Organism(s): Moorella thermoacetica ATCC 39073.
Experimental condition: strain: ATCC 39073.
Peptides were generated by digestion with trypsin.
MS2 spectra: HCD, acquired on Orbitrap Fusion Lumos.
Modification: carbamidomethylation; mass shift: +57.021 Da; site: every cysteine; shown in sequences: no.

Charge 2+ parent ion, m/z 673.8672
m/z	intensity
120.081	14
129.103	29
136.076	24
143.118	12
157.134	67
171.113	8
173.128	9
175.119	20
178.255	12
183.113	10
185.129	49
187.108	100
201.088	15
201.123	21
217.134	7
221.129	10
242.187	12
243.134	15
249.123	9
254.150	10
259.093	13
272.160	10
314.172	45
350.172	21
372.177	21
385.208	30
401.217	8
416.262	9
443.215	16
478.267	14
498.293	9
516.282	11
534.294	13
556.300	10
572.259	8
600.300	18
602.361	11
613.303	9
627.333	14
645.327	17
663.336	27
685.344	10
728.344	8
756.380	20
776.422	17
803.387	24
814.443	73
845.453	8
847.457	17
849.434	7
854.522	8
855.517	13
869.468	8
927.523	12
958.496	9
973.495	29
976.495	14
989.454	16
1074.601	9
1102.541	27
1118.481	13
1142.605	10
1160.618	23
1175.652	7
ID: ALEALEEIKYPA [confident, 99%]
Modifications: none
Theoretical neutral mass: 1345.7129 Da
Intensity explained: 42%
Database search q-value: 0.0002
Source protein: Pyruvate:ferredoxin oxidoreductase (Moth_0064, Q2RMD6)
Protein positions: 605-616
Measured neutral mass: 1345.720 Da
Peptide ends: one end was not made by the enzyme
Residues whose order the peaks leave open: A1-L2, P11-A12
Annotation: 187.108 [y2]; 350.172 [y3]; 478.267 [y4]; 849.434 [y7]; 185.129 [b2]; 314.172 [b3]; 385.208 [b4]; 498.293 [b5]; 627.333 [b6]; 756.380 [b7]; 869.468 [b8]; 1160.618 [b10]; 1142.605 [b10-H2O]; 157.134 [a2]; 372.177 [LEE internal]; 443.215 [EALE internal]; 534.294 [EIKY internal]; 136.076 [imm(Y)]